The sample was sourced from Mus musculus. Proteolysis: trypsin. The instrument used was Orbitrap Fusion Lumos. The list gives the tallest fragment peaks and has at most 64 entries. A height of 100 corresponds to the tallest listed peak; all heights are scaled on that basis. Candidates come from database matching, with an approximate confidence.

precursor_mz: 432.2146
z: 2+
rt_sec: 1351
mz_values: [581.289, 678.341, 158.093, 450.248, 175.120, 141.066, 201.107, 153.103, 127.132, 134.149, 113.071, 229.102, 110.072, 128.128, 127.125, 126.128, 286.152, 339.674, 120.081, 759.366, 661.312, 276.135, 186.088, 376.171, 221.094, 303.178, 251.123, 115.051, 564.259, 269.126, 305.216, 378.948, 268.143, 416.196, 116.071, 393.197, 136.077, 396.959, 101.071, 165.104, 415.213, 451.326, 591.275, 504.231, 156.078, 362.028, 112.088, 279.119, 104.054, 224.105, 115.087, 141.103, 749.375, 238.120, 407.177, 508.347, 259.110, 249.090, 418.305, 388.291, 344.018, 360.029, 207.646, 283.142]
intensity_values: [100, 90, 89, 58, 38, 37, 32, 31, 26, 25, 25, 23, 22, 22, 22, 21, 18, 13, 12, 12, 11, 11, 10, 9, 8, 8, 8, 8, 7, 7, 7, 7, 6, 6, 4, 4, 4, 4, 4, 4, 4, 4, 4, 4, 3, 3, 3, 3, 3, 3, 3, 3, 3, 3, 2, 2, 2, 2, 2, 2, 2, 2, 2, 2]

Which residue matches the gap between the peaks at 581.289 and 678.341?
Gap 97.052: proline (P), residue mass 97.053.

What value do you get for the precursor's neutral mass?
Result 862.415 Da; calc: (m/z − 1.00728) × 2.

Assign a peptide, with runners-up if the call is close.
#1 NAPMFQR (prob. 99%)

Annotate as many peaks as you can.
101.07 Q immonium, 104.05 M immonium, 112.09 R-NH3 immonium, 120.08 F immonium, 158.09 a2, 175.12 y1, 186.09 b2, 201.11 internal PM-CO, 229.10 internal PM, 251.12 internal MF-CO, 276.14 internal FQ, 279.12 internal MF, 283.14 b3, 286.15 y2-NH3, 303.18 y2, 339.67 y5++, 376.17 internal PMF, 407.18 internal MFQ, 450.25 y3, 504.23 internal PMFQ, 564.26 y4-NH3, 581.29 y4, 661.31 y5-NH3, 678.34 y5, 749.38 y6

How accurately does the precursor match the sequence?
With a calculated m/z of 432.2133, the error comes to +3.1 ppm.

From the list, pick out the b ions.
b2 and b3.

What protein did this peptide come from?
Voltage-dependent R-type calcium channel subunit alpha-1E (Cacna1e, Q61290), residues 1898 to 1904.

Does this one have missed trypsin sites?
No, none.